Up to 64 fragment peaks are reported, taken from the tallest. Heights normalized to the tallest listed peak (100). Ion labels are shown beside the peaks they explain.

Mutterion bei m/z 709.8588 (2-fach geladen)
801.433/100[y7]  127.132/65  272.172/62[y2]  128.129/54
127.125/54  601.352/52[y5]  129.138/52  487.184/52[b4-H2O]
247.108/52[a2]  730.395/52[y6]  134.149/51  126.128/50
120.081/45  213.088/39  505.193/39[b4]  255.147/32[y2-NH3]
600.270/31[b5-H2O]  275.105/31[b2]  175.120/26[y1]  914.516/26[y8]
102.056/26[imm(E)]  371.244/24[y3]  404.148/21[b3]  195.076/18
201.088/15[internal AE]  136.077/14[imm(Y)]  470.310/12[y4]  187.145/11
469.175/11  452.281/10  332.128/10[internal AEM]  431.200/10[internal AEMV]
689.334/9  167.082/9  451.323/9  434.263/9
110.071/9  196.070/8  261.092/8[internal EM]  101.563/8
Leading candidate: Q(-17.03)YETLAEMVVPR
Assignment confidence: 70%
Close rivals: anything else (30%)

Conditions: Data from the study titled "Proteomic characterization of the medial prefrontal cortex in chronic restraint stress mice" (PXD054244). The sample material stems from Mus musculus. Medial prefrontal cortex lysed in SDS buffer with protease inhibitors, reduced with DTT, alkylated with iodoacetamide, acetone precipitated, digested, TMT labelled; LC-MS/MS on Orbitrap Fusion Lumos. Sample conditions: material: medial prefrontal cortex. The digest was prepared with trypsin. The instrument was Orbitrap Fusion Lumos.